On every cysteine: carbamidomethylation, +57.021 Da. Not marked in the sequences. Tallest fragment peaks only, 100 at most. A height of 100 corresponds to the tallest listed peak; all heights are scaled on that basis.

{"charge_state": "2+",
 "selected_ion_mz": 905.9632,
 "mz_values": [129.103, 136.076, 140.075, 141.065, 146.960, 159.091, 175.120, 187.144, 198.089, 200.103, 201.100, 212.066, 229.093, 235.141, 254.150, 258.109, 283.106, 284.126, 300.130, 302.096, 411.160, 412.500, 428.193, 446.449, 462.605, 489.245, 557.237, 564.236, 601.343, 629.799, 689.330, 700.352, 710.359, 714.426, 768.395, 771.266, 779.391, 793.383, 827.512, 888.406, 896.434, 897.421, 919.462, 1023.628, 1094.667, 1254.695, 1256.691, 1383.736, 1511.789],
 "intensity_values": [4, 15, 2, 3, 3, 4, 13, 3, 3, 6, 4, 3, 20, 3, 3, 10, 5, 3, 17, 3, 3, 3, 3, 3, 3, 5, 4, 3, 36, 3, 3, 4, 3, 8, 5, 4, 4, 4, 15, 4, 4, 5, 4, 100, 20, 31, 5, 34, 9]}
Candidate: NNAQECAPVLIGQLQR [very strong]
PTMs: only the fixed ones; Elemental formula: C75H127N25O25S; Monoisotopic mass: 1809.9156 Da; Explained intensity: 75%; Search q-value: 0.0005; Observed mass: 1809.912 Da; Order not fixed by the main ion series: P8-V9, G12-Q15
Matched peaks: y9 = 1023.63 | y5 = 601.34 | y12 = 1383.74 | y11 = 1254.70 | y10 = 1094.67 | b2 = 229.09 | b3 = 300.13 | y7 = 827.51 | y1 = 175.12 | int(QE) = 258.11 | y13 = 1511.79 | y6 = 714.43 | int(AQ) = 200.10 | b3-NH3 = 283.11 | b7-NH3 = 771.27 | b5 = 557.24 | a2 = 201.10 | b4-NH3 = 411.16 | b4 = 428.19 | b2-NH3 = 212.07

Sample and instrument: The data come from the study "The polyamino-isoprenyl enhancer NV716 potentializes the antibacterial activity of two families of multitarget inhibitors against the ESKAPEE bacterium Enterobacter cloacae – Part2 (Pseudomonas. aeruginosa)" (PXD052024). Organism(s): Pseudomonas aeruginosa BWHPSA046. Cleaved with trypsin. Measurements were performed with Q Exactive Plus as the instrument. Fragment peaks have been charge-reduced to 1+ wherever their charge could be determined.